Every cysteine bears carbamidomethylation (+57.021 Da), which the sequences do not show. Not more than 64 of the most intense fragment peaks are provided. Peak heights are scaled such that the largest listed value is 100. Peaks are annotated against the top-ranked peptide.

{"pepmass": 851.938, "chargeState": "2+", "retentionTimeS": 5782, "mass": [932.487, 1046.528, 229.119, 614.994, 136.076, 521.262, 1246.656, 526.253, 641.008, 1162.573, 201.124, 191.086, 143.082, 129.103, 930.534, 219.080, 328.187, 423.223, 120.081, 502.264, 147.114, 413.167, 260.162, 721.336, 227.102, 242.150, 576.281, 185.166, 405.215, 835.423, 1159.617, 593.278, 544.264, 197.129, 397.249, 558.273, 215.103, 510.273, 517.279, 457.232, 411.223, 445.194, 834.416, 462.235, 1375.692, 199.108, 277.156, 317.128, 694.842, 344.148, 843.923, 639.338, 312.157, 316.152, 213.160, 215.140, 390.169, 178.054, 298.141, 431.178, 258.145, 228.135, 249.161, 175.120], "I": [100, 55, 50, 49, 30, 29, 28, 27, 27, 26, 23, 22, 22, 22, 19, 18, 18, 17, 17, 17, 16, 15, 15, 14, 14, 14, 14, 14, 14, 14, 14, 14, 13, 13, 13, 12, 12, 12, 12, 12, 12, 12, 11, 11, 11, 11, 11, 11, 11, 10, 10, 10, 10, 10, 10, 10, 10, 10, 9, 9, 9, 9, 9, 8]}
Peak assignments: y1 +K 147.114, y3 +FE 423.223, y8 932.487, y9 +N 1046.528, y10 +I 1159.617, y11 +S 1246.656, y12 +E 1375.692, b2 +ID 229.119, b3 +V 328.187, b4 +E 457.232, b5 +S 544.264, y1-H2O 129.103, y2-H2O 258.145, y3-H2O 405.215, b5-H2O 526.253, b6-H2O 639.338, a2 201.124, int. VES-H2O 298.141, int. VES 316.152, int. DVE 344.148, int. DVES 431.178, int. PGQQV 510.273, imm. F 120.081
Matches:
#1 IDVESINPGQQVFEK (90%)
Molecular formula: C75H119N19O26 | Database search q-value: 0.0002 | Protein match: Phosphotransferase (NEMVEDRAFT_v1g229061, A7RZJ9) | Location: 237-251 | Observed mass: 1701.861 Da | Residues whose order the peaks leave open: I1-D2, P8-V12, F13-E14

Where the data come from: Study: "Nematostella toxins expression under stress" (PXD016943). Sample from Nematostella vectensis. The digest was prepared with trypsin. Spectra from Q Exactive, fragmentation method HCD.